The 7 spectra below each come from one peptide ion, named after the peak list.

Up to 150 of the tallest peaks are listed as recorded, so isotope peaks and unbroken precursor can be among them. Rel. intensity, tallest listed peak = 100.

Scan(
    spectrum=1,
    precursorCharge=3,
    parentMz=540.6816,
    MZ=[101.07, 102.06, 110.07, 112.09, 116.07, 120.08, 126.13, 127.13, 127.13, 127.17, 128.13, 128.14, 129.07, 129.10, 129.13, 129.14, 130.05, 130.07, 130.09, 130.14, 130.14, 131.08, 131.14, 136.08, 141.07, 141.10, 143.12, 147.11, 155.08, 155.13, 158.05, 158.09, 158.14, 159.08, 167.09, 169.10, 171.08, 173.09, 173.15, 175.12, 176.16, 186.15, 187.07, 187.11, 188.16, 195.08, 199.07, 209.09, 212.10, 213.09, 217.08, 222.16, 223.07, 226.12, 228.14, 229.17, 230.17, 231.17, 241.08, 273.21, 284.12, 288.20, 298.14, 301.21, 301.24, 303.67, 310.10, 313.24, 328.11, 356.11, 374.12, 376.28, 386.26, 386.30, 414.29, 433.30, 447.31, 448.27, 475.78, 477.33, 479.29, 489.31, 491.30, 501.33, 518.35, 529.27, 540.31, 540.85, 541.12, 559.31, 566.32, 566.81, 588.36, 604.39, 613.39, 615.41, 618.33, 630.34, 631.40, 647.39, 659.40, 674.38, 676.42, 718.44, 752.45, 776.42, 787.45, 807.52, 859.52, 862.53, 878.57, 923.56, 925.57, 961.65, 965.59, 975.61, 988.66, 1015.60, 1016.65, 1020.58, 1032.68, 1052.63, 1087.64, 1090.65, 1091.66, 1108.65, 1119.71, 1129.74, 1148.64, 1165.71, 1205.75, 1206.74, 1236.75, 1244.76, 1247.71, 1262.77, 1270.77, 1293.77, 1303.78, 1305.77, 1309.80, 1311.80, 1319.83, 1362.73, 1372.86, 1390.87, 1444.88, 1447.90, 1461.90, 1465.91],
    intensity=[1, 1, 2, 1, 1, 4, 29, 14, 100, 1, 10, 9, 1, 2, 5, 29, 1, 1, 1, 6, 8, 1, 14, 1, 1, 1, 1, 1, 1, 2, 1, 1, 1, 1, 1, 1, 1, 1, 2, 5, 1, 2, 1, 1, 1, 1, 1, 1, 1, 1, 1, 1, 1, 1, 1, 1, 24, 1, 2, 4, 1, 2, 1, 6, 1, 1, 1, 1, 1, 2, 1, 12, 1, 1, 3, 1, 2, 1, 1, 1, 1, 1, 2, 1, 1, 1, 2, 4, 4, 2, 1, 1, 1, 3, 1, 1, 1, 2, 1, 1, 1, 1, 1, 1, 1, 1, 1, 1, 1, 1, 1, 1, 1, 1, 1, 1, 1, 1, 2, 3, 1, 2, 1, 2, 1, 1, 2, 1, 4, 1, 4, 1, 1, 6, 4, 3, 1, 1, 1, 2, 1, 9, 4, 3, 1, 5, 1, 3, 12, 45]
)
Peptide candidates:
- [TMT6plex]-AISSAK[TMT6plex]LDK[TMT6plex] | very high
Matched peaks: {"126.13": "reporter ion", "127.13": "reporter ion", "127.13": "reporter ion", "128.13": "reporter ion", "128.14": "reporter ion", "129.13": "reporter ion", "129.14": "reporter ion", "130.14": "reporter ion", "130.14": "reporter ion", "131.14": "reporter ion", "230.17": "intact tag", "231.17": "intact tag 13C", "273.21": "a1", "301.21": "b1", "376.28": "y1", "386.30": "a2", "414.29": "b2", "491.30": "y2", "501.33": "b3", "588.36": "b4", "604.39": "y3", "631.40": "a5", "659.40": "b5", "961.65": "y4", "988.66": "a6", "1016.65": "b6", "1032.68": "y5", "1119.71": "y6", "1129.74": "b7", "1244.76": "b8", "1319.83": "y8"}

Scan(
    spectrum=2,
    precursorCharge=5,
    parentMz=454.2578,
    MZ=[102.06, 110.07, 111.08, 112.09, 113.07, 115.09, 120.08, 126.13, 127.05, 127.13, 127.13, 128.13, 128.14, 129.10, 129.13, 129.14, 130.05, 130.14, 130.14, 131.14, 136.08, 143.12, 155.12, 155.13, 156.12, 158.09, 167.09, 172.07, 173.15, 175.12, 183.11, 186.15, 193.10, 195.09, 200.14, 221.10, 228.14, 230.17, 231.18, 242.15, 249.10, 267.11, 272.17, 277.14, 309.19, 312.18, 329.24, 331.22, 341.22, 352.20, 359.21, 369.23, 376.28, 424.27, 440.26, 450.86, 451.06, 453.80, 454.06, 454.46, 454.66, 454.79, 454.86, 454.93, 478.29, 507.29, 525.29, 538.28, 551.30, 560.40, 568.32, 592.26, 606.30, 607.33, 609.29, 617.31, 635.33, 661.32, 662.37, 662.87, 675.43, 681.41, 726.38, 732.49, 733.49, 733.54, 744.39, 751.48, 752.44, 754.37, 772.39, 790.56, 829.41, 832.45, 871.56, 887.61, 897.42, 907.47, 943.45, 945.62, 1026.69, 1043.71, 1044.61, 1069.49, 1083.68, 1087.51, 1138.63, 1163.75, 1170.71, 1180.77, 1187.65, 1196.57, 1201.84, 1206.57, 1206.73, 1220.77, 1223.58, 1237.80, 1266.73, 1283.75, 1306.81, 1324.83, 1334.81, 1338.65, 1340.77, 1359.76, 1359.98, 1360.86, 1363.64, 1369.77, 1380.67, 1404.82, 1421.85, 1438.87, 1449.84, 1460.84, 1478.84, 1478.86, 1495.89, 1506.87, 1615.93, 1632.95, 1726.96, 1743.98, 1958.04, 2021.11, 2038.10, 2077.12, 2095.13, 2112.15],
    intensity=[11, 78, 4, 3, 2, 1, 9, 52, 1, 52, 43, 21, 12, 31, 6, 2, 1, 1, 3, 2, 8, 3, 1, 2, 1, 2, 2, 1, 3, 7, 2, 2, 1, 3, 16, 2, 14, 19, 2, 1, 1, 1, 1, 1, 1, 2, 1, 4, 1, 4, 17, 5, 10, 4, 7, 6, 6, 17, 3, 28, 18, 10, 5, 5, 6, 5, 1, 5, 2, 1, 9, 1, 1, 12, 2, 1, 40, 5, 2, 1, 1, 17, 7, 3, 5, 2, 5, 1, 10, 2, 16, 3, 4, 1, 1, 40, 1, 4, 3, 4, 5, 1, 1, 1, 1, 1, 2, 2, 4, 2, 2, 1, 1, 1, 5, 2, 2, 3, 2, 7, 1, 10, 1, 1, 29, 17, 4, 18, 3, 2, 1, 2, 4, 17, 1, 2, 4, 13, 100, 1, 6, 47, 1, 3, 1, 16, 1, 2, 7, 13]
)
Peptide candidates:
- [TMT6plex]-EFEHGNSGHRPGK[TMT6plex]K[TMT6plex] | very high
Matched peaks: {"102.06": "immonium E", "110.07": "immonium H", "111.08": "immonium H 13C", "112.09": "immonium R-NH3", "120.08": "immonium F", "126.13": "reporter ion", "127.13": "reporter ion", "127.13": "reporter ion", "128.13": "reporter ion", "128.14": "reporter ion", "129.13": "reporter ion", "129.14": "reporter ion", "130.14": "reporter ion", "130.14": "reporter ion", "131.14": "reporter ion", "167.09": "HG-CO internal", "172.07": "GN internal", "195.09": "HG internal", "230.17": "intact tag", "231.18": "intact tag 13C", "249.10": "EH-H2O internal", "267.11": "EH internal", "331.22": "a1", "359.21": "b1", "376.28": "y1", "450.86": "prec-NH3⁵⁺", "451.06": "prec-NH3⁵⁺ 13C", "478.29": "a2", "607.33": "a3", "617.31": "b3-H2O", "635.33": "b3", "733.54": "y2", "744.39": "a4", "754.37": "b4-H2O", "772.39": "b4", "790.56": "y3", "829.41": "b5", "887.61": "y4", "943.45": "b6", "1026.69": "y5-NH3", "1043.71": "y5", "1069.49": "b8-H2O", "1087.51": "b8", "1163.75": "y6-NH3", "1180.77": "y6", "1220.77": "y7-NH3", "1237.80": "y7", "1306.81": "y8-H2O", "1324.83": "y8", "1363.64": "b10-NH3", "1380.67": "b10", "1421.85": "y9-NH3", "1438.87": "y9", "1478.86": "y10-NH3", "1495.89": "y10", "1615.93": "y11-NH3", "1632.95": "y11", "1743.98": "y12-H2O"}

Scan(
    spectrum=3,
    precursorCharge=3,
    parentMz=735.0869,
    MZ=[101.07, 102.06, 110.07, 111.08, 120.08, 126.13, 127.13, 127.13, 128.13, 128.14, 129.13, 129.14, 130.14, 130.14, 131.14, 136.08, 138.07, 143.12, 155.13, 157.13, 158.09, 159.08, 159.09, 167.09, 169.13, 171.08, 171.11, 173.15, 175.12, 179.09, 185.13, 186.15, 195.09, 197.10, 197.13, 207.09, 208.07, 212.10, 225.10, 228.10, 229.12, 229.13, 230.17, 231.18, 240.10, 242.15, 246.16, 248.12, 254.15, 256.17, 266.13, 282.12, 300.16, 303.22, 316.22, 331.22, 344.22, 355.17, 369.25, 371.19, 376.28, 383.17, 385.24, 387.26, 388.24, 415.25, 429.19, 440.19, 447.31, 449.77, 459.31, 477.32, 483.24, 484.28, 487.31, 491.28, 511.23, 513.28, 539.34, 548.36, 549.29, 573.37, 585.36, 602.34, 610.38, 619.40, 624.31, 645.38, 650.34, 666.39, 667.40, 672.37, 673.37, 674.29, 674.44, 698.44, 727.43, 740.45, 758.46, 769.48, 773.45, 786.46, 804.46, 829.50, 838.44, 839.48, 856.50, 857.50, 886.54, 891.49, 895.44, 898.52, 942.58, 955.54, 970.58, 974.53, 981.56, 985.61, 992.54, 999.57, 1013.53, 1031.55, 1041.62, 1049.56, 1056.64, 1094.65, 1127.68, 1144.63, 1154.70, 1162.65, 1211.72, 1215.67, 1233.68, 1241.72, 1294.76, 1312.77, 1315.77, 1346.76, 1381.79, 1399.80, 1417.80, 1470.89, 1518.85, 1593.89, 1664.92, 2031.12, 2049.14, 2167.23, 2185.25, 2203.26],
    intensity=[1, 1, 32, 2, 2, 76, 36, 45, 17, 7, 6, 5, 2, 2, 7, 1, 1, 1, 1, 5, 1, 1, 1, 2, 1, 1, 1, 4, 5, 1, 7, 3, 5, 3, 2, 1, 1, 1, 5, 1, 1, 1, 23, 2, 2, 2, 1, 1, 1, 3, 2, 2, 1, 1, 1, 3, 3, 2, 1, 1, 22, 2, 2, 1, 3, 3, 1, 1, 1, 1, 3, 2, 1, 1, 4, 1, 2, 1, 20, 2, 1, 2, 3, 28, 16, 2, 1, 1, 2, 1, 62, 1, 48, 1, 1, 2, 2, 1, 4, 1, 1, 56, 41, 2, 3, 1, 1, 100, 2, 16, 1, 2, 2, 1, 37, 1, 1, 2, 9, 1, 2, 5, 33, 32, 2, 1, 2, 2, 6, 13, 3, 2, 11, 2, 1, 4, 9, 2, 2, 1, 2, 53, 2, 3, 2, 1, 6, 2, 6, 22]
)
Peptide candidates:
- [TMT6plex]-TGVDALAIAIGTSHGAYK[TMT6plex] | very high
Matched peaks: {"110.07": "immonium H", "111.08": "immonium H 13C", "126.13": "reporter ion", "127.13": "reporter ion", "127.13": "reporter ion", "128.13": "reporter ion", "128.14": "reporter ion", "129.13": "reporter ion", "129.14": "reporter ion", "130.14": "reporter ion", "130.14": "reporter ion", "131.14": "reporter ion", "136.08": "immonium Y", "143.12": "IG-CO internal", "157.13": "AL-CO internal", "159.08": "GT internal", "167.09": "HG-CO internal", "171.11": "IG internal", "185.13": "AL internal", "195.09": "HG internal", "197.10": "SH-CO internal", "207.09": "SH-H2O internal", "225.10": "SH internal", "230.17": "intact tag", "231.18": "intact tag 13C", "242.15": "AIG internal", "256.17": "ALA internal", "266.13": "HGA internal", "282.12": "SHG internal", "300.16": "DAL internal", "303.22": "a1", "331.22": "b1", "369.25": "ALAI internal", "371.19": "DALA internal", "376.28": "y1", "383.17": "GTSH internal", "388.24": "b2", "429.19": "HGAY internal", "459.31": "a3", "487.31": "b3", "539.34": "y2", "602.34": "b4", "610.38": "y3", "645.38": "a5", "667.40": "y4", "673.37": "b5", "758.46": "a6", "786.46": "b6", "804.46": "y5", "829.50": "a7", "839.48": "b7-H2O", "857.50": "b7", "891.49": "y6", "942.58": "a8", "970.58": "b8", "974.53": "y7-H2O", "992.54": "y7", "1031.55": "y8-H2O", "1041.62": "b9", "1049.56": "y8", "1144.63": "y9-H2O", "1154.70": "b10", "1162.65": "y9", "1211.72": "b11", "1215.67": "y10-H2O", "1233.68": "y10", "1294.76": "b12-H2O", "1312.77": "b12", "1346.76": "y11", "1381.79": "b13-H2O", "1399.80": "b13", "1417.80": "y12", "1518.85": "b14-H2O", "1593.89": "b15", "1664.92": "b16", "2203.26": "prec"}

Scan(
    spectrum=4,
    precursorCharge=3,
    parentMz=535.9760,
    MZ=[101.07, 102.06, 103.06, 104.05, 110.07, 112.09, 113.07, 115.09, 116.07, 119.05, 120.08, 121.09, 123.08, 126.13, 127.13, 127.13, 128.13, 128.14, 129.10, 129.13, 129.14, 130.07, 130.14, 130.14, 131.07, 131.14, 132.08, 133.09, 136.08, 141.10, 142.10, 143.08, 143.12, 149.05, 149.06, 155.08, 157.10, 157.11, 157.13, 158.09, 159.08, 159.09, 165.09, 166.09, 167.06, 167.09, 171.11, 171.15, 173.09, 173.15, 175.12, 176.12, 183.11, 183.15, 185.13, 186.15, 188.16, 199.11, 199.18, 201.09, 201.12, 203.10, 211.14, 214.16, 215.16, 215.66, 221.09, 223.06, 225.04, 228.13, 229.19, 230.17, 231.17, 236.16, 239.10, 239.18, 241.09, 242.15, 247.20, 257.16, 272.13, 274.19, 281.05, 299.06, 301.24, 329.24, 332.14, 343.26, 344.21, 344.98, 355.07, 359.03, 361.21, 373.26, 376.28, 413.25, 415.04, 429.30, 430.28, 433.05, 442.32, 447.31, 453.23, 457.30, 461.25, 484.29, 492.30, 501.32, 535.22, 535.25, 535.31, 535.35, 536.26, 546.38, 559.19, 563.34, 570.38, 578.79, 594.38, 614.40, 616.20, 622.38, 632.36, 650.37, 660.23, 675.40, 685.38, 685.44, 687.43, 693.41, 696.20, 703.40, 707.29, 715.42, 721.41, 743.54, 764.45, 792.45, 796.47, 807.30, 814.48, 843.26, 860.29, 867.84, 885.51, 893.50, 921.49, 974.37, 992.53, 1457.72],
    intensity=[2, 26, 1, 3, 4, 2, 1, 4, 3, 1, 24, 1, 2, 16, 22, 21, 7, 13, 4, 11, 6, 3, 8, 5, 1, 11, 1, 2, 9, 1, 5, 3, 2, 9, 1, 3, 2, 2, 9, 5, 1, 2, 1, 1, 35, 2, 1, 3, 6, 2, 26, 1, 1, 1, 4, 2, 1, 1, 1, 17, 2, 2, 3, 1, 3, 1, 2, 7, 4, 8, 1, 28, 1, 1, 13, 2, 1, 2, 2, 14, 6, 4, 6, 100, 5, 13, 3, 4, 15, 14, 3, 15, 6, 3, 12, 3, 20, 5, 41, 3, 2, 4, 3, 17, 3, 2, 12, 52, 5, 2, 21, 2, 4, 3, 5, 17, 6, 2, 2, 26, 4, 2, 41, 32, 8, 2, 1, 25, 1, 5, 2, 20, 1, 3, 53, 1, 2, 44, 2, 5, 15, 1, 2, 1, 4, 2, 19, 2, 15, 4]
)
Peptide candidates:
- [TMT6plex]-VYASAAEALAGVVR | very high
Matched peaks: {"102.06": "immonium E", "112.09": "immonium R-NH3", "115.09": "AA-CO internal", "126.13": "reporter ion", "127.13": "reporter ion", "127.13": "reporter ion", "128.13": "reporter ion", "128.14": "reporter ion", "129.10": "GV-CO internal", "129.13": "reporter ion", "129.14": "reporter ion", "130.14": "reporter ion", "130.14": "reporter ion", "131.14": "reporter ion", "136.08": "immonium Y", "143.08": "AA internal", "157.10": "GV internal", "157.11": "y1-H2O", "157.13": "AL-CO internal", "158.09": "y1-NH3", "159.08": "AS internal", "173.09": "AE-CO internal", "175.12": "y1", "176.12": "y1 13C", "185.13": "AL internal", "201.09": "AE internal", "228.13": "AGV internal", "230.17": "intact tag", "231.17": "intact tag 13C", "242.15": "LAG internal", "257.16": "y2-NH3", "272.13": "AAE internal", "274.19": "y2", "301.24": "a1", "329.24": "b1", "373.26": "y3", "413.25": "y4-NH3", "430.28": "y4", "484.29": "y5-NH3", "492.30": "b2", "501.32": "y5", "563.34": "b3", "614.40": "y6", "622.38": "a4", "632.36": "b4-H2O", "650.37": "b4", "685.44": "y7", "693.41": "a5", "703.40": "b5-H2O", "721.41": "b5", "764.45": "a6", "792.45": "b6", "796.47": "y8-H2O", "814.48": "y8", "885.51": "y9", "893.50": "a7", "921.49": "b7", "992.53": "b8"}

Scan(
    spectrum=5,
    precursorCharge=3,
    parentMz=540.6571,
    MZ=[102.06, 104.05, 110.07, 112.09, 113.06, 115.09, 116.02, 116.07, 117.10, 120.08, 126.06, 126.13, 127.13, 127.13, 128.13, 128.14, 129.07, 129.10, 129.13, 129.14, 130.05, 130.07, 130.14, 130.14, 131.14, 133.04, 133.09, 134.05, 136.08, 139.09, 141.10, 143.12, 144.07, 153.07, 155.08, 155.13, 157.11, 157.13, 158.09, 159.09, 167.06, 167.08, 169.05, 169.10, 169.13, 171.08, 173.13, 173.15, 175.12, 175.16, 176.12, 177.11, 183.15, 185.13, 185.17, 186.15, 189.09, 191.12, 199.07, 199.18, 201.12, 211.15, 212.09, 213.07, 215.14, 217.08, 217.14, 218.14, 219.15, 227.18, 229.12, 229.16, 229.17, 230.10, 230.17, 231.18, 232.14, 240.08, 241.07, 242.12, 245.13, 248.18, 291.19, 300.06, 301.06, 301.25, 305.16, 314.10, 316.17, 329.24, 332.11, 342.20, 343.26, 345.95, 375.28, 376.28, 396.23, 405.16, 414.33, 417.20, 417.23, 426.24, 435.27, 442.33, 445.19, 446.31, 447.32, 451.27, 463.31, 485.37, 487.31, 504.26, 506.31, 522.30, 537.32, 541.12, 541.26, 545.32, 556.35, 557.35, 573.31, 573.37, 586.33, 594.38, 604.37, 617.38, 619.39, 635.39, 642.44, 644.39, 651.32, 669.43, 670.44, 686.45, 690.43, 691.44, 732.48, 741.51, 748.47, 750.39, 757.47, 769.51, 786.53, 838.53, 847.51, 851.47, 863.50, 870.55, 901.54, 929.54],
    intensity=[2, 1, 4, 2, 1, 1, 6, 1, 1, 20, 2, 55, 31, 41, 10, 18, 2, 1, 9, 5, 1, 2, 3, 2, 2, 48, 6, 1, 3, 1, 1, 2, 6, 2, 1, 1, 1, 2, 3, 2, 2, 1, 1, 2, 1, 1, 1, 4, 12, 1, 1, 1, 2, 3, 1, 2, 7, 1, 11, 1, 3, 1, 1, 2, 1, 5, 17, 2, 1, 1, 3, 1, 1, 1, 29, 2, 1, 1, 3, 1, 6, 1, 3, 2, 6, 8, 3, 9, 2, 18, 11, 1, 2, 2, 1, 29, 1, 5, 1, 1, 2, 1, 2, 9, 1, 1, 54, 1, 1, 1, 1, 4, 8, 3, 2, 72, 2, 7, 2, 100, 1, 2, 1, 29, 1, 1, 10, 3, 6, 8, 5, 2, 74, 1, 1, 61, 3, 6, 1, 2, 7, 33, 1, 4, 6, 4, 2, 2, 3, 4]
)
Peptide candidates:
- [TMT6plex]-VIDLVC[Carbamidomethyl]PFAK[TMT6plex] | very high
Matched peaks: {"120.08": "immonium F", "126.13": "reporter ion", "127.13": "reporter ion", "127.13": "reporter ion", "128.13": "reporter ion", "128.14": "reporter ion", "129.13": "reporter ion", "129.14": "reporter ion", "130.14": "reporter ion", "130.14": "reporter ion", "131.14": "reporter ion", "133.04": "immonium C(cam)", "134.05": "immonium C(cam) 13C", "201.12": "ID-CO internal", "217.14": "PF-CO internal", "218.14": "PF-CO internal 13C", "229.12": "ID internal", "230.17": "intact tag", "231.18": "intact tag 13C", "245.13": "PF internal", "301.25": "a1", "316.17": "PFA internal", "329.24": "b1", "342.20": "IDL internal", "376.28": "y1", "405.16": "C[Carbamidomethyl]PF internal", "414.33": "a2", "426.24": "y5²⁺", "442.33": "b2", "447.32": "y2", "557.35": "b3", "594.38": "y3", "642.44": "a4", "670.44": "b4", "691.44": "y4", "741.51": "a5", "769.51": "b5", "851.47": "y5", "901.54": "a6", "929.54": "b6"}

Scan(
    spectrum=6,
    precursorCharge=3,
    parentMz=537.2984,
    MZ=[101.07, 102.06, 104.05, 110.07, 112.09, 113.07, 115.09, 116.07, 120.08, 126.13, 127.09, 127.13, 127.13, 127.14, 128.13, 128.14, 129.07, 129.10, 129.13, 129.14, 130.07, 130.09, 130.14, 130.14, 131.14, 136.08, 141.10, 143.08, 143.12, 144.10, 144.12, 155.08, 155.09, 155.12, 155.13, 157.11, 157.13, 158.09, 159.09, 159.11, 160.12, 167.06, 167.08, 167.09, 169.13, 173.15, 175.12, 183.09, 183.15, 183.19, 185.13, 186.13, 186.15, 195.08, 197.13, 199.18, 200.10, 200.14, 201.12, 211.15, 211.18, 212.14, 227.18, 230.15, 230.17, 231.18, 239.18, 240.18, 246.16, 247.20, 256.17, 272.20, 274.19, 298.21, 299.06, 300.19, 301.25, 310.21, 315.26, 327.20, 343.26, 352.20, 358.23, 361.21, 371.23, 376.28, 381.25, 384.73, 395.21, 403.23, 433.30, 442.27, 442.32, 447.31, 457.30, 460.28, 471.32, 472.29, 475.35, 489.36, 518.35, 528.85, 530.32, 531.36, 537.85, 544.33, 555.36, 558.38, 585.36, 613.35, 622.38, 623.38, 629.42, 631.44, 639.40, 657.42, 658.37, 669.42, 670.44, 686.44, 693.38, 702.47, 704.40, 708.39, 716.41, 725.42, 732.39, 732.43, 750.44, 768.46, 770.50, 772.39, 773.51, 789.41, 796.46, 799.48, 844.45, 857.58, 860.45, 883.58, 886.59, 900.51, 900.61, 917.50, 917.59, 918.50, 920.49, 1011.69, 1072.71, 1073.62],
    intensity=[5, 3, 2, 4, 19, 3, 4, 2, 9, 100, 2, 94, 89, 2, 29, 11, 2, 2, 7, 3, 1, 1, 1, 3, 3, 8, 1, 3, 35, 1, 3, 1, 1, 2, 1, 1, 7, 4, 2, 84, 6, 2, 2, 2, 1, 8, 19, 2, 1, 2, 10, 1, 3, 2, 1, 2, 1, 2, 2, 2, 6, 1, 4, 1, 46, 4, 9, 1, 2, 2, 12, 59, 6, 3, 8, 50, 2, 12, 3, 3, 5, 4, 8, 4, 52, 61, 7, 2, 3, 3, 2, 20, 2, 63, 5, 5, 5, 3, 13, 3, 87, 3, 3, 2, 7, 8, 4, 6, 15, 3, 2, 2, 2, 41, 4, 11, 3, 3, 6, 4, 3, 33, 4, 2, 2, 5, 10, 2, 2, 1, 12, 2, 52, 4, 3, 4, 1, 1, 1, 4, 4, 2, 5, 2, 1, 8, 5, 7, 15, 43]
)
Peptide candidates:
- [TMT6plex]-LQNM[Oxidation]GAQM[Oxidation]VK[TMT6plex] | high
Matched peaks: {"101.07": "immonium Q", "104.05": "immonium M", "126.13": "reporter ion", "127.13": "reporter ion", "127.13": "reporter ion", "127.14": "reporter ion", "128.13": "reporter ion", "128.14": "reporter ion", "129.13": "reporter ion", "129.14": "reporter ion", "130.14": "reporter ion", "130.14": "reporter ion", "131.14": "reporter ion", "230.17": "intact tag", "231.18": "intact tag 13C", "315.26": "a1", "343.26": "b1", "376.28": "y1", "471.32": "b2", "475.35": "y2", "558.38": "y3-CH4SO", "585.36": "b3", "622.38": "y3", "686.44": "y4-CH4SO", "704.40": "a4", "725.42": "b5-CH4SO", "732.39": "b4", "732.43": "y4-H2O", "750.44": "y4", "772.39": "b5-NH3", "789.41": "b5", "796.46": "b6-CH4SO", "860.45": "b6"}

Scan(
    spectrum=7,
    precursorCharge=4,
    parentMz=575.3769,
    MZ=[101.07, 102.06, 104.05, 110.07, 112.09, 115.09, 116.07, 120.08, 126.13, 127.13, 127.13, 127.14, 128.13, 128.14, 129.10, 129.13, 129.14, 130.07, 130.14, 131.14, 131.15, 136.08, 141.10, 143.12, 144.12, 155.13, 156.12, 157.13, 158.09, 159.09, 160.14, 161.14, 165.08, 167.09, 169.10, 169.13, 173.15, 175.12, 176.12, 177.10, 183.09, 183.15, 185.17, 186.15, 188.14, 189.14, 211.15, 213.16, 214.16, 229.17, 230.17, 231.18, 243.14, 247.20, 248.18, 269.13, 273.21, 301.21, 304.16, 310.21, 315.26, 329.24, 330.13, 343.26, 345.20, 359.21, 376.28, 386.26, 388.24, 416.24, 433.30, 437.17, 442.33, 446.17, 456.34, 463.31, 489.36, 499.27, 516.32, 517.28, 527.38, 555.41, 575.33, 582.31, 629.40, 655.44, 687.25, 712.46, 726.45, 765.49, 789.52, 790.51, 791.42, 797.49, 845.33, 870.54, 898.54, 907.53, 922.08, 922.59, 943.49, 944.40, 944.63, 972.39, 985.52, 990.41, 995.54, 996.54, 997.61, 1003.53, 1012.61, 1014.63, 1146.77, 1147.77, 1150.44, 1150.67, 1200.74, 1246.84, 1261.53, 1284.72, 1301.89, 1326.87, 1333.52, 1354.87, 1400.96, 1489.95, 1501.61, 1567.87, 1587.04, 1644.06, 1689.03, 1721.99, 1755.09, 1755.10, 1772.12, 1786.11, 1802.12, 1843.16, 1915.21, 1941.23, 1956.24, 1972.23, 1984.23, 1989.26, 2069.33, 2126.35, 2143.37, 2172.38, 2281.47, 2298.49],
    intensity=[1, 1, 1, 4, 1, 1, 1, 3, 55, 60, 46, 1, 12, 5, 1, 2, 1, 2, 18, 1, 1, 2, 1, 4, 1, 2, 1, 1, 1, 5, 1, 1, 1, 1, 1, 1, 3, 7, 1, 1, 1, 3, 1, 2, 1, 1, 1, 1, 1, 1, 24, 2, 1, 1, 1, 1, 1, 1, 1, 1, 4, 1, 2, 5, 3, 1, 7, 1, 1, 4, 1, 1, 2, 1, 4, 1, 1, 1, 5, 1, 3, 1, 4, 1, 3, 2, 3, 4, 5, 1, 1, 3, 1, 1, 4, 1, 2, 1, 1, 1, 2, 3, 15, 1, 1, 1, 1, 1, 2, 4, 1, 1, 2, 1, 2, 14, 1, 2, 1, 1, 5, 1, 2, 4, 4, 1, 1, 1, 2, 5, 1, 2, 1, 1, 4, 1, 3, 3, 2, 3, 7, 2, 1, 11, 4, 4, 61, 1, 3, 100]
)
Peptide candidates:
- [TMT6plex]-ILAQGWVK[TMT6plex]PNK[TMT6plex]K[TMT6plex] | very high
Matched peaks: {"101.07": "immonium Q", "126.13": "reporter ion", "127.13": "reporter ion", "127.13": "reporter ion", "127.14": "reporter ion", "128.13": "reporter ion", "128.14": "reporter ion", "129.13": "reporter ion", "129.14": "reporter ion", "130.14": "reporter ion", "131.14": "reporter ion", "131.15": "reporter ion", "159.09": "immonium W", "230.17": "intact tag", "231.18": "intact tag 13C", "315.26": "a1", "343.26": "b1", "376.28": "y1", "456.34": "b2", "527.38": "b3", "655.44": "b4", "712.46": "b5", "870.54": "a6", "898.54": "b6", "922.08": "y10²⁺", "944.63": "y4", "997.61": "b7", "1301.89": "y5", "1326.87": "a8", "1354.87": "b8", "1400.96": "y6", "1587.04": "y7", "1644.06": "y8", "1755.09": "y9-NH3", "1772.12": "y9", "1843.16": "y10", "1956.24": "y11", "2298.49": "prec"}

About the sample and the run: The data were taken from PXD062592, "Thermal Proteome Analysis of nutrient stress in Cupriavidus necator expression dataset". The origin of the sample is Cupriavidus necator H16. The study examines how Cupriavidus necator H16 responds to nitrogen limitation, which induces PHA bioplastic production. Cells were grown 48 h in minimal gluconate medium with full or limited ammonium. They were compared by expression proteomics and by TMT-labelled thermal proteome profiling of intact cells across a heat gradient. Proteolysis: trypsin. Mass spectrometer: Q Exactive. Processing: isotope clusters collapsed and converted to charge 1; other peaks left as measured.